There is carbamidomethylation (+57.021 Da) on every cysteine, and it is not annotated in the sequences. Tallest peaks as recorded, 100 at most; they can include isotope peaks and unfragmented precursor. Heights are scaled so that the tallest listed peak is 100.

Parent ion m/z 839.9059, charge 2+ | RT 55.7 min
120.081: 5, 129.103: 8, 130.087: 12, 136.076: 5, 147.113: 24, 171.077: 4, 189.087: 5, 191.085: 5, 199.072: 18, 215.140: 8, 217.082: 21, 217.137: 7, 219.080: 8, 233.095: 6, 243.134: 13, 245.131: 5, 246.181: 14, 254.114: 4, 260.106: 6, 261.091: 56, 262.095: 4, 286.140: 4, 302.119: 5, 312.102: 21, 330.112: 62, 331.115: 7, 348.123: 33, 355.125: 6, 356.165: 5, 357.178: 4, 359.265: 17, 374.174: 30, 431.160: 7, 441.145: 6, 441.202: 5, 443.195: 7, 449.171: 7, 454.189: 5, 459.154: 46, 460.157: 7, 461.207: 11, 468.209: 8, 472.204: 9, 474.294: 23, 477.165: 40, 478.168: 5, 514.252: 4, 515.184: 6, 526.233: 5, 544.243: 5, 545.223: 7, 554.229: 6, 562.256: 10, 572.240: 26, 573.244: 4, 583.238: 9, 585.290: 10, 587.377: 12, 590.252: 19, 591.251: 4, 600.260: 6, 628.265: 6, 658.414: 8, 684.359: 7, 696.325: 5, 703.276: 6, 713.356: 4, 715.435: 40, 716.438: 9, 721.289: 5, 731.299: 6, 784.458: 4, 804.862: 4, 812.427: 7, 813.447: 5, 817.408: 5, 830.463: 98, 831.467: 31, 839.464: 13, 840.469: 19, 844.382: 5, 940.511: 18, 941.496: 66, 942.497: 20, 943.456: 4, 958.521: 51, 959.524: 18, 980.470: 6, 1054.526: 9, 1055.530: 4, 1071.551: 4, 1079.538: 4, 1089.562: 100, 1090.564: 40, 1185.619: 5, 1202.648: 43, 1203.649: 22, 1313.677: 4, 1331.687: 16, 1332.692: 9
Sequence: ESMELMQN[Deamidated]GALDLVK (confidence 99%)
Monoisotopic mass: 1677.7954 Da
Mass error: +1.1 ppm
Intensity explained: 82%
Backbone bonds with an ion: 13 of 14
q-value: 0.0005
Protein match: DctP family TRAP transporter solute-binding subunit (GPY51_14240, A0A6L9JQ98)
Species: Photorhabdus laumondii
Observed mass: 1677.797 Da
Stretches of unproven order: E1-S2
Annotation:
y1-H2O: 129.103
y1-NH3: 130.087
y1: 147.113
a2: 189.087
int SM-CO: 191.085
b2-H2O: 199.072
int EL-CO: 215.140
b2: 217.082
int LM-CO: 217.137
int SM: 219.080
int ME-CO: 233.095
int EL: 243.134
int LM: 245.131
y2: 246.181
int MQ: 260.106
int ME: 261.091
int ME M+1: 262.095
b3-H2O: 330.112
b3-H2O M+1: 331.115
b3: 348.123
int MEL-H2O: 356.165
int N[Deamidated]GAL: 357.178
y3: 359.265
int MEL: 374.174
a4: 449.171
b4-H2O: 459.154
b4-H2O M+1: 460.157
int SMEL: 461.207
y4: 474.294
b4: 477.165
b4 M+1: 478.168
a5: 562.256
b5-H2O: 572.240
b5-H2O M+1: 573.244
y5: 587.377
b5: 590.252
b5 M+1: 591.251
y6: 658.414
b6-H2O: 703.276
y7: 715.435
y7 M+1: 716.438
b6: 721.289
y8: 830.463
y8 M+1: 831.467
y9-H2O: 940.511
y9-NH3: 941.496
y9-NH3 M+1: 942.497
y9: 958.521
y9 M+1: 959.524
y10-H2O: 1071.551
y10: 1089.562
y10 M+1: 1090.564
y11-NH3: 1185.619
y11: 1202.648
y11 M+1: 1203.649
y12-H2O: 1313.677
y12: 1331.687
y12 M+1: 1332.692

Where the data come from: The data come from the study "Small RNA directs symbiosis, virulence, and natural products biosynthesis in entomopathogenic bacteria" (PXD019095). The specimen is from Photorhabdus laumondii. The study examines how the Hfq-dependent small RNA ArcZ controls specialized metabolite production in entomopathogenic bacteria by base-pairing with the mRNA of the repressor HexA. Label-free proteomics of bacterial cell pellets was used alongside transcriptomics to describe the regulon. Digested with trypsin. These spectra were measured on Q Exactive.